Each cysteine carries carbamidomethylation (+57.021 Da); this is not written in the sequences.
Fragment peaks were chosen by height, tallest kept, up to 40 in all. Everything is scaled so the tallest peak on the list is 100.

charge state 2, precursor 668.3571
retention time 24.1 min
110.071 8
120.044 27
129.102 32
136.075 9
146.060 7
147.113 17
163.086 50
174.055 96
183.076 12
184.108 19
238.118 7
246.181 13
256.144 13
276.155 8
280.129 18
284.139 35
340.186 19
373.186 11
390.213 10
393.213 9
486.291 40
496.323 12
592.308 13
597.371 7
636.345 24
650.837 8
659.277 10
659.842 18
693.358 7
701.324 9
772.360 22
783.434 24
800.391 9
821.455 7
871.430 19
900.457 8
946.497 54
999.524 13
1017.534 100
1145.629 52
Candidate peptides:
1. W[+3.9949]KAYDATHLVK (confidence 90%)
Molecular formula: C62H94N16O17; Calculated monoisotopic mass: 1334.6983 Da; Share of listed intensity explained: 49%; Bonds covered: 8 of 10; Protein: S-formylglutathione hydrolase (ESD, P10768); Position in protein: 199-209; Species: Homo sapiens
Identified fragments: Imm-H 110.07, y1-H2O 129.10, Imm-Y 136.08, y1 147.11, a1 163.09, y2 246.18, b3-NH3 373.19, b3 390.21, y4 496.32, y5 597.37, precursor-NH3++ 659.84, y7 783.43, y8 946.50, y9-H2O 999.52, y9 1017.53, y10 1145.63

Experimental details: Species: Homo sapiens. Recorded for this sample: material: right atrium biopsy; clinical group: mitral valve regurgitation; fraction: 12. Digestion protease: trypsin. Precursors were fragmented using HCD; instrument: Q Exactive.